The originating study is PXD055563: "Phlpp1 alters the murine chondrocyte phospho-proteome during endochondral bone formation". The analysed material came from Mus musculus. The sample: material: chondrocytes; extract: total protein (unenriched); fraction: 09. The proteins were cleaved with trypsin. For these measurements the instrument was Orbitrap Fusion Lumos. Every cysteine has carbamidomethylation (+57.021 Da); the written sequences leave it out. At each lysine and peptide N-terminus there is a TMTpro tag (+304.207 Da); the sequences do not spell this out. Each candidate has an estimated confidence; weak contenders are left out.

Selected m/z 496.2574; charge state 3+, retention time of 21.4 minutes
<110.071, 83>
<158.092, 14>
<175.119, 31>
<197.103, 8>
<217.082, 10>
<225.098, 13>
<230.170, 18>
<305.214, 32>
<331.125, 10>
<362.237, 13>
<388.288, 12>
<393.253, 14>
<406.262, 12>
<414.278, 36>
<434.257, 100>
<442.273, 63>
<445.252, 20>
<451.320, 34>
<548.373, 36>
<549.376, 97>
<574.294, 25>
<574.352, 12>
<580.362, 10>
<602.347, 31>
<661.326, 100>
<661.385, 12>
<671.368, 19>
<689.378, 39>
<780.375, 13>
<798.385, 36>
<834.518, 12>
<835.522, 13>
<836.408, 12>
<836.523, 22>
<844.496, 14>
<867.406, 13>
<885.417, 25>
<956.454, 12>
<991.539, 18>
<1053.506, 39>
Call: EPASHSENVGR
Match confidence: high, 99%
PTMs: only the fixed ones
Formula: C55[13C]7H100N18[15N]2O22
Calculated mass: 1485.7497 Da
Cleavages seen: 8 of 10
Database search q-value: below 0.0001
Observed mass: 1485.750 Da
Interpreted peaks:
- 110.071: imm(H)
- 158.092: y(1)-17
- 175.119: y(1)
- 197.103: SH-28 internal
- 217.082: SE internal
- 225.098: SH internal
- 305.214: cleaved tag
- 331.125: SEN internal
- 406.262: a(1)
- 434.257: b(1)
- 445.252: y(4)
- 574.294: y(5)
- 574.352: a(3)
- 602.347: b(3)
- 661.326: y(6)
- 661.385: a(4)
- 671.368: b(4)-18
- 689.378: b(4)
- 780.375: y(7)-18
- 798.385: y(7)
- 867.406: y(8)-18
- 885.417: y(8)
- 956.454: y(9)
- 1053.506: y(10)